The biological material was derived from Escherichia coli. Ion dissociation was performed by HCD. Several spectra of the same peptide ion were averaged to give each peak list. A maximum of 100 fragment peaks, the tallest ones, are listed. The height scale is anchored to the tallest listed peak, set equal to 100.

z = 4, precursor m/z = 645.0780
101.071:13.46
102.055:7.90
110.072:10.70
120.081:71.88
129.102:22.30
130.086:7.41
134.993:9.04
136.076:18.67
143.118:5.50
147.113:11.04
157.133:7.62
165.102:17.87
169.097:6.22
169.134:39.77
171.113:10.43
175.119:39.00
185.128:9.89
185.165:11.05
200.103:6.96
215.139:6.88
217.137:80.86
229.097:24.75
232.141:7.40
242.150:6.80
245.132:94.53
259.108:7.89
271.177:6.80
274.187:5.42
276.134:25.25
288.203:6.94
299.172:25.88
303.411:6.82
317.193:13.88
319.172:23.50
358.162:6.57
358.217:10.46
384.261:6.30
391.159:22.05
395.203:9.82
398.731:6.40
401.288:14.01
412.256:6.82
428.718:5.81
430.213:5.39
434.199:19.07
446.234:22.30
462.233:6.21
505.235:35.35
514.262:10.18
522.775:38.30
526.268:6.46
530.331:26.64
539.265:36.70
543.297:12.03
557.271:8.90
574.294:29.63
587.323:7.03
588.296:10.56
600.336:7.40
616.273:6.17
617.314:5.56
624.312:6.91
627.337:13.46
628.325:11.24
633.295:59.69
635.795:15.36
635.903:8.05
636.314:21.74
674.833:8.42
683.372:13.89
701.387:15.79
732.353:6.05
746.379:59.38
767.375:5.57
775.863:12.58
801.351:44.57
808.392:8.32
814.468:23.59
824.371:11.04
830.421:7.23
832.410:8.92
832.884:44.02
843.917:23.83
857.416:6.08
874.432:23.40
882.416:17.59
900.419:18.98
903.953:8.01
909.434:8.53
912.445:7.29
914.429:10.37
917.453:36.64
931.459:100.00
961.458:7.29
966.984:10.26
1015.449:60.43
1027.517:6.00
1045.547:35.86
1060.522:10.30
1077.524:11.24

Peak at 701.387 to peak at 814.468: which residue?
Spacing 113.081 -> leucine or isoleucine (L/I), residue mass 113.084.

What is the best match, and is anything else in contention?
KGDISVTLVNSDDRDAFVAQEAAR (confidence 0.99)

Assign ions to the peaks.
m/z 120.081: immonium F
m/z 832.884: y15^2
m/z 175.119: y1
m/z 539.265: y10^2
m/z 917.453: b17^2
m/z 574.294: y5
m/z 299.172: internal VAQ
m/z 843.917: b16^2
m/z 814.468: b8
m/z 874.432: y8-17
m/z 446.234: y4
m/z 882.416: y16^2
m/z 701.387: b7
m/z 683.372: b7-18
m/z 317.193: y3
m/z 101.071: immonium Q
m/z 775.863: y14^2
m/z 1077.524: y10
m/z 824.371: y15-17^2
m/z 966.984: b18^2
m/z 557.271: y5-17
m/z 674.833: y12^2
m/z 808.392: b15^2
m/z 102.055: immonium E
m/z 600.336: b6
m/z 398.731: b8-18^2
m/z 169.097: b2-17
m/z 732.353: y13^2
m/z 617.314: y11^2

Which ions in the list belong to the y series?
y1, y3, y4, y5, y10, y11, y12, y13, y14, y15 and y16.

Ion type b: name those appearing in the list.
b6, b7, b8, b15, b16, b17 and b18.

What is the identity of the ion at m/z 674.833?
The peak at m/z 674.833 comes from y12^2, that is, the last 12 residues (DRDAFVAQEAAR), charge 2+.